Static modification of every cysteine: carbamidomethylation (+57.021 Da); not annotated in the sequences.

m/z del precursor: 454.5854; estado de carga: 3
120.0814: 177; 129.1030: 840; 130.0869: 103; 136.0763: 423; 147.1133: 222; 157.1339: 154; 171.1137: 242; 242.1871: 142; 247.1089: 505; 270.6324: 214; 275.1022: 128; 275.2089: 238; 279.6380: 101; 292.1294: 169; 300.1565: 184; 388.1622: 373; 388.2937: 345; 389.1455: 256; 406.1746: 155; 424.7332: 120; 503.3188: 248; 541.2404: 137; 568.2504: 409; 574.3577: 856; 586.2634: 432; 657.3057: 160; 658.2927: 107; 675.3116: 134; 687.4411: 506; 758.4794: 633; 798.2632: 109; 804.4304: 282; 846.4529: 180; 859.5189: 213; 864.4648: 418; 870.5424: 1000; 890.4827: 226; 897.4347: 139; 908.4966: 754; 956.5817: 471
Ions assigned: 147.1133: y1 +K | 275.2089: y2 +K | 388.2937: y3 +L | 503.3188: y4 +D | 574.3577: y5 +A | 687.4411: y6 +I | 758.4794: y7 +A | 956.5817: y9 +PT | 292.1294: b2 +QY | 406.1746: b3 +N | 675.3116: b6 +PTA | 129.1030: y1-H2O | 130.0869: y1-NH3 | 275.1022: b2-NH3 | 388.1622: b3-H2O | 389.1455: b3-NH3 | 586.2634: b5-H2O | 657.3057: b6-H2O | 242.1871: int. LK | 300.1565: int. IAD | 136.0763: Imm-Y
Match: QYNPTAIADLKK [0.99]
Modified residues: none; Molecular formula: C61H100N16O19; Precursor mass error: -0.5 ppm; Matched intensity: 56%; Cleavages seen: 9 of 11; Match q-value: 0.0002; Source protein: Endothelin-converting enzyme/putative endopeptidase (SAMN05444388_108136, A0A1M5RHI3); Species: Flavobacterium johnsoniae; Precursor neutral mass: 1360.734 Da; Order not fixed by the main ion series: Q1-Y2, P4-T5

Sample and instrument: Taxonomy: Flavobacterium johnsoniae. Cells cross-linked with DSSO, lysed in DDM, anti-GFP agarose pull-down, short SDS-PAGE stacking, in-gel trypsin digest; nanoLC C18 50 cm, Q Exactive Plus, data-dependent top-10 HCD, label-free quantification. Sample conditions: strain: CJ1827 (streptomycin-resistant derivative of ATCC 17061); material: cell lysate; medium: Casitone Yeast Extract (CYE); extract: anti-GFP co-immunoprecipitation after DSSO cross-linking. The digestion used trypsin. Which instrument? Q Exactive Plus. Charge deconvolution was applied to those fragments whose charge was readable.